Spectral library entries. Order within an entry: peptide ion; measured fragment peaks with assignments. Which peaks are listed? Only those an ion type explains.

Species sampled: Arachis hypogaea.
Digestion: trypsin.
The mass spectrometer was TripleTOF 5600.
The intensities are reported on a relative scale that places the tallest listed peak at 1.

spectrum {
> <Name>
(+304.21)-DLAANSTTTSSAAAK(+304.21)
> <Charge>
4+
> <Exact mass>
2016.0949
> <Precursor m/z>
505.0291
Mass	rel. int.	annotation
451.314	1.000	y1
420.243	0.877	b1
604.356	0.715	b3
522.355	0.586	y2
533.325	0.545	b2
675.396	0.351	b4
593.388	0.295	y3
305.210	0.177	cleaved tag
789.441	0.163	b5
1060.559	0.139	b8-H2O
576.365	0.101	a3
186.088	0.089	internal AN
1161.606	0.088	b9-H2O
876.462	0.080	b6
}
Estimated confidence: 0.99

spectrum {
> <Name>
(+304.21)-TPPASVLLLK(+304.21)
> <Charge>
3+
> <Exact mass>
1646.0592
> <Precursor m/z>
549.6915
Mass	rel. int.	annotation
406.256	1.000	b1
451.317	0.877	y1
564.407	0.423	y2
305.213	0.286	cleaved tag
857.503	0.241	b6
758.448	0.215	b5
740.430	0.149	b5-H2O
677.487	0.144	y3
}
Estimated confidence: 0.99

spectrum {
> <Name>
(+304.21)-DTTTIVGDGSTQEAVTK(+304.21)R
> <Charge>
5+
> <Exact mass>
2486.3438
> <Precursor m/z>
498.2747
Mass	rel. int.	annotation
420.234	1.000	b1
175.118	0.398	y1
504.313	0.362	y6++
878.564	0.294	y5
521.294	0.271	b2
1118.649	0.258	y7-NH3
723.385	0.250	b4
604.318	0.224	b3-H2O
705.380	0.216	b4-H2O
1135.651	0.208	y7
503.283	0.202	b2-H2O
305.208	0.188	cleaved tag
1236.738	0.165	y8
807.524	0.146	y4
}
Estimated confidence: 0.99